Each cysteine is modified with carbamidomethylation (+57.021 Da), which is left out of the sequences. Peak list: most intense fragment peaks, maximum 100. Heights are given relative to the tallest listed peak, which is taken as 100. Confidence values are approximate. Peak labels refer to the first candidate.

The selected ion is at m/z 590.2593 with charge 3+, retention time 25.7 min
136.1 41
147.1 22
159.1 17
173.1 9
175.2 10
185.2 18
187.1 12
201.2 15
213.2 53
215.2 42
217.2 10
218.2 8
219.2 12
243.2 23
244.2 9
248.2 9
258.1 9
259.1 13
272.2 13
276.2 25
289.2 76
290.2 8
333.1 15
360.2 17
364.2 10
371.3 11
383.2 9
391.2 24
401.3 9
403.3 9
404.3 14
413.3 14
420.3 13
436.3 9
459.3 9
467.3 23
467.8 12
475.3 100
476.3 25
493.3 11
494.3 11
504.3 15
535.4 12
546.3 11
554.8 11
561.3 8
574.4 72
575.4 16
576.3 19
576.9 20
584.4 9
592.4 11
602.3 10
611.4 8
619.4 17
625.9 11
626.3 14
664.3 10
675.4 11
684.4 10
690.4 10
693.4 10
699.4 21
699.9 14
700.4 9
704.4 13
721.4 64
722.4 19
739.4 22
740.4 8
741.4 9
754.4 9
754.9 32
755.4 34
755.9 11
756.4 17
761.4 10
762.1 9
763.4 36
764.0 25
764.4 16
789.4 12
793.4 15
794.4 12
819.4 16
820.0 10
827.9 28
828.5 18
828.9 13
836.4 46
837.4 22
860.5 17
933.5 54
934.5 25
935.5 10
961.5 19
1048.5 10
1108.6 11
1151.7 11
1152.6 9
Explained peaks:
175.2,y1 +R
289.2,y2 +N
404.3,y3 +D
475.3,y4 +A
574.4,y5 +V
721.4,y6 +F
933.5,y8 +PD
276.2,b2 +FQ
391.2,b3 +D
504.3,b4 +L
619.4,b5 +D
1048.5,b9
272.2,y2-NH3
704.4,y6-NH3
258.1,b2-H2O
259.1,b2-NH3
602.3,b5-NH3
248.2,a2
467.3,y8^2 or b8^2
836.4,y7 or b7
476.3,y4 M+1
575.4,y5 M+1
722.4,y6 M+1
934.5,y8 M+1
Putative peptide: FQDLDGCPDFVADNR (high, 99%)
Molecular formula: C75H109N21O27S | Calculated mass: 1767.7522 Da | Precursor mass error: +2.2 ppm | Share of listed intensity explained: 38% | Bond coverage: 11 of 14 | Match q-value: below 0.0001 | Protein's organism: Nitrosopumilus maritimus

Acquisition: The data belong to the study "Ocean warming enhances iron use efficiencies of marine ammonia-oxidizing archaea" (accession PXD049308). Organism of origin: Nitrosopumilus maritimus SCM1. Recorded for this sample: strain: SCM1; material: whole cells; medium: trace metal clean medium with 1 mM ammonia. Protein cleavage by trypsin. The experiment used Orbitrap Fusion as its mass spectrometer. Expect fragment mass errors of up to 0.5 m/z.